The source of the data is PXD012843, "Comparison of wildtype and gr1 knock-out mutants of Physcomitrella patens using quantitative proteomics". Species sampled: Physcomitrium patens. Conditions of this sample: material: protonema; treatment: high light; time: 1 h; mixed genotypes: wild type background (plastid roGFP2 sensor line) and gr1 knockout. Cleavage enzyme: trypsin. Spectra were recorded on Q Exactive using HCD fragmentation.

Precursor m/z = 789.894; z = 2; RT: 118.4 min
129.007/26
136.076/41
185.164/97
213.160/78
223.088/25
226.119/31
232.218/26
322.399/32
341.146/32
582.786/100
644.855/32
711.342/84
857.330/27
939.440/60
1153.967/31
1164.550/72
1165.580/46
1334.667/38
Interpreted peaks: 185.164 [a2]; 213.160 [b2]; 226.119 [internal-PQ]; 341.146 [internal-DPQ]; 582.786 [y11^2]; 711.342 [y7]
Rank 1: IVSDPQDIGFSTGSR
Probability: 90%
Modifications: none; Calculated mass: 1577.7686 Da; Explained intensity: 48%; Bond coverage: 3 of 14; Taxon: Physcomitrium patens; Order taken from the database: I1-V2, S3-D4, P5-I8, G9-R15